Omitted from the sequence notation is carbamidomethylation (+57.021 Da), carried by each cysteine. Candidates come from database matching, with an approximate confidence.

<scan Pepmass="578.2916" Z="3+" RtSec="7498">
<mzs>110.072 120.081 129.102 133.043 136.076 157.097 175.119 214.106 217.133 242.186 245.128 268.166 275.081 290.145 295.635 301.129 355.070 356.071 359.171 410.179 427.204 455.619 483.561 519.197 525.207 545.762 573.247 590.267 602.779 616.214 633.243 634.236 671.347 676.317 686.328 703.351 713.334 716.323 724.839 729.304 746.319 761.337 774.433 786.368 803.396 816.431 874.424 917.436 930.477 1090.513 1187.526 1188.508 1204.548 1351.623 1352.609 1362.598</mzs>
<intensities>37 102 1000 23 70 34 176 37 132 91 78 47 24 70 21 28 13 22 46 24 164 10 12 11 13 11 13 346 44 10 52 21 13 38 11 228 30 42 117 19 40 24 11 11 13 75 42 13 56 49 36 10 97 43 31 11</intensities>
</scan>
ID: (+43.01)-LKPFNCNLLYHDR - probable
Modifications: carbamylation on the N-terminus | Precursor mass error: +0.8 ppm | Share of listed intensity explained: 88% | Cleavages seen: 12 of 12 | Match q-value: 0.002 | Measured neutral mass: 1731.853 Da
Assigned peaks: a1 (129.10) | y4 (590.27) | y5 (703.35) | y1 (175.12) | y3 (427.20) | internal PF-CO (217.13) | y11^2 (724.84) | imm(F) (120.08) | y9 (1204.55) | internal PF (245.13) | y6 (816.43) | y2 (290.15) | imm(Y) (136.08) | y7 (930.48) | internal PFNCN (633.24) | y8 (1090.51) | b2-NH3 (268.17) | internal PFN (359.17) | y9^2 (602.78) | y10 (1351.62) | y11-NH3^2 (716.32) | y10^2 (676.32) | y3^2 (214.11) | imm(H) (110.07) | y9-NH3 (1187.53) | b1 (157.10) | internal YH (301.13) | internal NC (275.08) | y3-NH3 (410.18) | imm(C(cam)) (133.04) | y4^2 (295.64) | b7 (917.44) | y4-NH3 (573.25) | y11^3 (483.56) | y5-NH3 (686.33) | y8^2 (545.76)

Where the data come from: Digestion enzyme: trypsin. MS used: Q Exactive.